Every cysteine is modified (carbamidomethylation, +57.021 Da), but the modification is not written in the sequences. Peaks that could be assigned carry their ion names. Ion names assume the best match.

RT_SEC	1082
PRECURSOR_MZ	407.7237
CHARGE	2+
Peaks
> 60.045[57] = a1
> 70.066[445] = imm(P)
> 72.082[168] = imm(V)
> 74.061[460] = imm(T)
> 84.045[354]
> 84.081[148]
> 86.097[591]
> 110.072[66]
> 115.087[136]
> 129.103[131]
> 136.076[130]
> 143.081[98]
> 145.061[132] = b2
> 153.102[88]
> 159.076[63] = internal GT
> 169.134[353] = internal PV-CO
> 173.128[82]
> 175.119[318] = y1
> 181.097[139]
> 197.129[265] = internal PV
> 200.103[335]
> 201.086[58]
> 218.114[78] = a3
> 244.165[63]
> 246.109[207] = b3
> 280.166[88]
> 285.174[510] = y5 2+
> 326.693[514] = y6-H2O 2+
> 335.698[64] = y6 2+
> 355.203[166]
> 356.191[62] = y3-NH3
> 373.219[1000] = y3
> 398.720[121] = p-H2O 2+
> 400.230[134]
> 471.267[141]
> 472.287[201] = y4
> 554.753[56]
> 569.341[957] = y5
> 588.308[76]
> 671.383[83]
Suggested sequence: SGTPVPTR
Reliability: 98%
Elemental formula: C34H59N11O12 | Precursor error: -2.0 ppm | Neutral mass: 813.433 Da | Stretches of unproven order: S1-G2, P6-T7

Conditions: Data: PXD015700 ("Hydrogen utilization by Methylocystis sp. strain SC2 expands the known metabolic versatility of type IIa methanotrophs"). Organism: Methylocystis hydrogenophila. Sample details: strain: SC2; material: cells. The peptides come from proteins digested with trypsin. Mass spectrometer: Q Exactive.